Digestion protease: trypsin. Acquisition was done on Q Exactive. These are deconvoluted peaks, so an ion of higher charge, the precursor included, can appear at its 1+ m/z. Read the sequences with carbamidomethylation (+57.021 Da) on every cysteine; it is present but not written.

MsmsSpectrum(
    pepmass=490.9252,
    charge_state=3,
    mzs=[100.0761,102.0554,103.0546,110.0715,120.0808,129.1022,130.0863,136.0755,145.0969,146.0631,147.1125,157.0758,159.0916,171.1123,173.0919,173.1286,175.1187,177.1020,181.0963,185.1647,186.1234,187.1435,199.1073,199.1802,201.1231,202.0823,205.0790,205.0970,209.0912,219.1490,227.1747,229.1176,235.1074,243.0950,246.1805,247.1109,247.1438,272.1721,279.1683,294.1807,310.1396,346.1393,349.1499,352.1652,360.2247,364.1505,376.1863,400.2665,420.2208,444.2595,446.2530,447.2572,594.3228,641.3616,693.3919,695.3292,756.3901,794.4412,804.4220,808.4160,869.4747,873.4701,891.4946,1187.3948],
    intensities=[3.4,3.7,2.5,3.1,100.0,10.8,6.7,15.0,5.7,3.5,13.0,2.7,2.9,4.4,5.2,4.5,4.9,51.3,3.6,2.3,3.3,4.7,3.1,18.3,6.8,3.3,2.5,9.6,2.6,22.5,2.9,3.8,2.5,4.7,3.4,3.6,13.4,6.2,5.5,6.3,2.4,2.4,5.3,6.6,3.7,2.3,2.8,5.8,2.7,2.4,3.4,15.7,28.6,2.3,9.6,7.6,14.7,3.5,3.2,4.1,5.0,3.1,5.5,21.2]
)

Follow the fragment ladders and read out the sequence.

The 3+ precursor at m/z 490.9252 corresponds to a neutral mass of 1469.754 Da.

y ladder (C-terminus first), start = water + proton (19.018):
y1 147.1125: +128.0947 = K
y2 246.1805: +99.0680 = V
y3 360.2247: +114.0442 = N
y4 447.2572: +87.0325 = S
y5 594.3228: +147.0656 = F
y6 693.3919: +99.0691 = V
y7 794.4412: +101.0493 = T
y8 891.4946: +97.0534 = P
What is left from the last y ion to MH+: 579.27 = an unassigned stretch

The b series is read from the N-terminus and starts from a proton (1.007):
b2 205.0970: +204.0897 = possibly F + G
b3 352.1652: +147.0682 = F

Given the precursor mass, the b ion at 352.1652 and the y ion at 891.4946 break bonds that are 228.11 apart: possibly D + L/I, or E + V, or M + P

Partial sequence: [204.0897 Da]F[228.11 Da]PTVFSNVK.

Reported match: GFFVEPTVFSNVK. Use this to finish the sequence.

Gap 204.0897 -> GF (204.090)
Gap 228.11 -> VE (228.111)
The whole peptide comes to 1469.755 Da, against 1469.754 measured.

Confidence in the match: 99%
What each peak is:
imm. F: 120.0808
a2: 177.1020
y5: 594.3228
internal FV-CO: 219.1490
y4: 447.2572
internal FV: 247.1438
y1: 147.1125
y1-H2O: 129.1022
b2: 205.0970
y6: 693.3919
internal TV: 201.1231
y1-NH3: 130.0863
b3: 352.1652
y8: 891.4946
internal FSN: 349.1499
internal TV-CO: 173.1286
internal PT-CO: 171.1123
internal VE: 229.1176
imm. E: 102.0554
y3: 360.2247
internal PT-H2O: 181.0963
y7: 794.4412
y8++: 446.2530
y2: 246.1805
internal SN: 202.0823
internal PT: 199.1073
internal FVE: 376.1863
internal FS: 235.1074